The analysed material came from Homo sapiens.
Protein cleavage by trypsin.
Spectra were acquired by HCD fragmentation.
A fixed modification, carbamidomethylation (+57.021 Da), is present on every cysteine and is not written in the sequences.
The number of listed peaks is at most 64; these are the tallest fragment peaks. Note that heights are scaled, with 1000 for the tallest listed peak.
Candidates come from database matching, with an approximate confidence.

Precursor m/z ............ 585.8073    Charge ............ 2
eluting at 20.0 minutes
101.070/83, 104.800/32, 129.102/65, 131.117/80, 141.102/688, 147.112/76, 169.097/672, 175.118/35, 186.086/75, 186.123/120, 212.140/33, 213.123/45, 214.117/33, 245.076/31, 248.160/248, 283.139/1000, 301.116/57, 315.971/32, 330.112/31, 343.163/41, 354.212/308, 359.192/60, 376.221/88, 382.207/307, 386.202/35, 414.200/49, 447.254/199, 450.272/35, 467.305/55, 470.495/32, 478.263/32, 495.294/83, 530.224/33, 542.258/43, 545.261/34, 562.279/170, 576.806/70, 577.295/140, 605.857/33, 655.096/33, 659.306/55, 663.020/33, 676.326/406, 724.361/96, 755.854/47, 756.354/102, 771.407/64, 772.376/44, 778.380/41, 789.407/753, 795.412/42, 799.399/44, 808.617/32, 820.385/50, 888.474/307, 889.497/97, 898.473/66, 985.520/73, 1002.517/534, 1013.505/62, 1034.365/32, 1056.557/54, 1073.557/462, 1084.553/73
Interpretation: PANVLNDAQTK
Chance of being right: 99%
Modifications: none
Calculated mass: 1169.6041 Da
Precursor error: -3.4 ppm
Matched intensity: 83%
Bond coverage: 10 of 10
Organism: Homo sapiens
Precursor neutral mass: 1169.600 Da
Residues whose order the peaks leave open: none
Peak identities: {"b3": 283.14, "y7": 789.41, "a2": 141.10, "b2": 169.10, "y9": 1002.52, "y10": 1073.56, "y6": 676.33, "a4": 354.21, "y8": 888.47, "b4": 382.21, "y2": 248.16, "y4": 447.25, "y5": 562.28, "precursor-17(2+)": 577.30, "int NV-28": 186.12, "b7": 724.36, "y3": 376.22, "imm(Q)": 101.07, "b5": 495.29, "y1": 147.11, "int AN": 186.09, "precursor-18(2+)": 576.81, "y1-18": 129.10, "y3-17": 359.19, "int NDA": 301.12, "y6-17": 659.31, "y7-17": 772.38, "b8-17": 778.38, "y7-18(2+)": 386.20, "y5-17": 545.26, "int NV": 214.12, "b5-17": 478.26}